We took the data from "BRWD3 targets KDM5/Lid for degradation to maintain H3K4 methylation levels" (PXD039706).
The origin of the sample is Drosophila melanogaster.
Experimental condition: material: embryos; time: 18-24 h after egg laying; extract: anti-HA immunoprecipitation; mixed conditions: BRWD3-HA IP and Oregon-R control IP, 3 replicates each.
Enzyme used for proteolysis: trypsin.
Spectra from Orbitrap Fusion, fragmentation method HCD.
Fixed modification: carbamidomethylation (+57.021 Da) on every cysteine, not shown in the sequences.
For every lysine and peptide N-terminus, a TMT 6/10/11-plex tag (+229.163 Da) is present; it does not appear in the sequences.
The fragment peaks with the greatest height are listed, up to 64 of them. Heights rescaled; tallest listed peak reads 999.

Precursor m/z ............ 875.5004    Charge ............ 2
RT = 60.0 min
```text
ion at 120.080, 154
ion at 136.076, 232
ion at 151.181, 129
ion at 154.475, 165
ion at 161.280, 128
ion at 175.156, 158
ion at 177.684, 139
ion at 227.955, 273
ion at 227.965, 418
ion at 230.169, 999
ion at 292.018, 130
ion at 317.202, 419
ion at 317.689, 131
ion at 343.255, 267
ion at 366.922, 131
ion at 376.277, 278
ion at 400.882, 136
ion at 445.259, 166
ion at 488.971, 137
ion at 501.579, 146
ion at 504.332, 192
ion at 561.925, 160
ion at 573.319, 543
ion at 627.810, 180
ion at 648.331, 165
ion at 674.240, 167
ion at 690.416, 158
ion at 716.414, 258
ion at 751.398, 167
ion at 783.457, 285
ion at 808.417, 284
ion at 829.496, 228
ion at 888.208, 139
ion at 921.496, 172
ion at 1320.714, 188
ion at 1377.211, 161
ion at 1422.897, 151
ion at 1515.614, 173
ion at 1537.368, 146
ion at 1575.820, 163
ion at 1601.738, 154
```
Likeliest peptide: SITGQLIGSCQK 99%
Formula: C69[13C]8H134N18[15N]2O23S | Calculated mass: 1748.9861 Da | Error: +0.1 ppm | Explained intensity: 42% | Bond coverage: 8 of 11 | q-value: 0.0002 | Source protein: Dystroglycan 1 (Dg, A0A0C4DHF6) | Residues: 856-867 | Protein's organism: Drosophila melanogaster
Fragment matches: cleaved tag 230.169, b1 317.202, y1 376.277, y2 504.332, y8-NH3++ 573.319, b5 716.414, y4 751.398, y5 808.417, b6 829.496, y6 921.496, y10 1320.714